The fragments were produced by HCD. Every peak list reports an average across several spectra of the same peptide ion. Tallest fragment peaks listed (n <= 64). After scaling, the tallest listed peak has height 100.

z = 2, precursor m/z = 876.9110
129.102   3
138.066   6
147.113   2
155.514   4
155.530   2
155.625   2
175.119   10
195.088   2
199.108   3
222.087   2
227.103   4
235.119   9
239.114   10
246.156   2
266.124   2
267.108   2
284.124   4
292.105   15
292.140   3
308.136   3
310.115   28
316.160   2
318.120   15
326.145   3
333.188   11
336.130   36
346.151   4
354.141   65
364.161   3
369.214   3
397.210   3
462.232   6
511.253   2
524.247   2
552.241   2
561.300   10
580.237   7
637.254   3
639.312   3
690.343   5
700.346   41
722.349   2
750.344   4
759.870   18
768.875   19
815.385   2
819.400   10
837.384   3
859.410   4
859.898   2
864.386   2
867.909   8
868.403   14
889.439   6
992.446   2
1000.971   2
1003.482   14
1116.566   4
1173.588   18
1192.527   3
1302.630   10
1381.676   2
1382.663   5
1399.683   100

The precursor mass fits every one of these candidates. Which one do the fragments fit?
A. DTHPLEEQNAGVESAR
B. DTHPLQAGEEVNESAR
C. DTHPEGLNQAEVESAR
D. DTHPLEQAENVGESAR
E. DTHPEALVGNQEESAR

Best fit: C
Looking at matched b and y ions, we get 12 for A, 10 for B, 22 for C, 10 for D and 12 for E.

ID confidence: confident
Ions assigned:
175.12  y1
199.11  internal PE-CO
227.10  internal PE
235.12  internal HP
239.11  internal TH
246.16  y2
284.12  internal PEG
316.16  y3-NH3
326.15  a3
333.19  y3
336.13  b3-H2O
346.15  internal HPE-H2O
354.14  b3
364.16  internal HPE
397.21  internal PEGL
462.23  y4
511.25  internal PEGLN
552.24  a5
561.30  y5
580.24  b5
637.25  b6
639.31  internal PEGLNQ
690.34  y6
700.35  y13(2+)
722.35  a7
750.34  b7
759.87  y14-H2O(2+)
768.88  y14(2+)
819.40  y15(2+)
864.39  b8
867.91  precursor-H2O(2+)
868.40  precursor-NH3(2+)
889.44  y8
992.45  b9
1003.48  y9
1116.57  y10
1173.59  y11
1192.53  b11
1302.63  y12
1381.68  y13-H2O
1382.66  y13-NH3
1399.68  y13